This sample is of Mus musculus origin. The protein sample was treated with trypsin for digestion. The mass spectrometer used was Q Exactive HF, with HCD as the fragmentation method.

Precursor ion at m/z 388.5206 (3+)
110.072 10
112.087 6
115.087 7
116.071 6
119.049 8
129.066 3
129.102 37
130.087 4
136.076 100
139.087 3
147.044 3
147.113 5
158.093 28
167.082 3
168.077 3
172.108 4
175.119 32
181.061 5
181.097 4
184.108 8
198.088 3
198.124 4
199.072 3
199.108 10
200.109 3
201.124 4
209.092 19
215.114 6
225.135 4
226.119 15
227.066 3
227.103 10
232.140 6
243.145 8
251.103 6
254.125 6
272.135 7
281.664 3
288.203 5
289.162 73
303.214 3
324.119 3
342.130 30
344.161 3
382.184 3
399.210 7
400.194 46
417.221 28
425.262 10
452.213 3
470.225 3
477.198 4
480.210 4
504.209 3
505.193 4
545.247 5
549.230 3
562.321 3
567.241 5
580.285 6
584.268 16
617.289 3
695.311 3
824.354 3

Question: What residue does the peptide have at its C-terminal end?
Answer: R, arginine.

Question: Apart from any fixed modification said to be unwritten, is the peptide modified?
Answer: No modifications to list.

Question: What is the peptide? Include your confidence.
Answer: NKPEDYQGGR
How sure: 98%

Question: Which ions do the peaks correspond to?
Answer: 175.12: y1, 232.14: y2, 289.16: y3, 417.22: y4, 580.29: y5, 695.31: y6, 824.35: y7, 243.15: b2, 584.27: b5, 158.09: y1-NH3, 215.11: y2-NH3, 272.14: y3-NH3, 399.21: y4-H2O, 400.19: y4-NH3, 225.14: b2-H2O, 226.12: b2-NH3, 452.21: b4-NH3, 567.24: b5-NH3, 199.11: PE-CO internal, 209.09: PE-H2O internal, 227.10: PE internal, 324.12: PED-H2O internal, 342.13: PED internal, 470.23: KPED internal, 505.19: PEDY internal, 112.09: immonium R-NH3, 136.08: immonium Y, 200.11: PE-CO internal M+1

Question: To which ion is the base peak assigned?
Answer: At m/z 136.076 the ion is immonium Y, which denotes the immonium ion of tyrosine.

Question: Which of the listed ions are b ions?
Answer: b2 and b5.

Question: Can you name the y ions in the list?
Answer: y1, y2, y3, y4, y5, y6 and y7.